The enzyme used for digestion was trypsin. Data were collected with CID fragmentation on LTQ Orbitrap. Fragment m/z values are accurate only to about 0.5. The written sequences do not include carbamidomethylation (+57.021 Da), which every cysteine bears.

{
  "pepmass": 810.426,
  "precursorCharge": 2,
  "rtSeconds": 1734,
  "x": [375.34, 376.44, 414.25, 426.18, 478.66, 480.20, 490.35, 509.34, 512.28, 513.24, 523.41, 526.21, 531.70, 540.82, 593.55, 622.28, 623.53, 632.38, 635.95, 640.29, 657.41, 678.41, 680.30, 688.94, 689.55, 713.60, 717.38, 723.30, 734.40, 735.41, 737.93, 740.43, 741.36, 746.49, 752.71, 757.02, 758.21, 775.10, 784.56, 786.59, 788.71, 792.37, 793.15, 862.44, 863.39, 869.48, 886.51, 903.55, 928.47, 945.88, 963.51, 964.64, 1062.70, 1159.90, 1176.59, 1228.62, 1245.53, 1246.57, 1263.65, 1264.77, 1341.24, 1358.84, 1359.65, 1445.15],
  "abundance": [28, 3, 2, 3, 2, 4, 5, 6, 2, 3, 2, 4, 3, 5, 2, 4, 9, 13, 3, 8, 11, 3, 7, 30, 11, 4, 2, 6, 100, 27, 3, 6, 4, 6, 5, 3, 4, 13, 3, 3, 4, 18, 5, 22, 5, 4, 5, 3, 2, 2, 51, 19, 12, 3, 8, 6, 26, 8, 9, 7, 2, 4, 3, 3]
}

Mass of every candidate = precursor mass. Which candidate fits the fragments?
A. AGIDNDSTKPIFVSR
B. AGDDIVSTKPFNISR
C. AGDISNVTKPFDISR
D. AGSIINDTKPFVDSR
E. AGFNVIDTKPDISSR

AGDISNVTKPFDISR, labeled C.

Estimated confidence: 99%
Peak labels: {"734.40": "y6", "963.51": "y8", "688.94": "y12++", "375.34": "y3", "735.41": "y6 isotope", "1245.53": "b12", "862.44": "y7", "964.64": "y8 isotope", "775.10": "y14++", "632.38": "y11++", "1062.70": "y9", "657.41": "b7", "1263.65": "y11", "623.53": "b12++ or y11-H2O++", "1176.59": "y10", "1246.57": "b12 isotope", "640.29": "b7-NH3", "1264.77": "y11 isotope", "1228.62": "b12-NH3", "746.49": "y13++", "740.43": "b8-H2O", "863.39": "y7 isotope", "490.35": "y4", "886.51": "b9", "758.21": "b8", "869.48": "b9-NH3", "376.44": "y3 isotope", "426.18": "b5-H2O", "717.38": "y6-NH3"}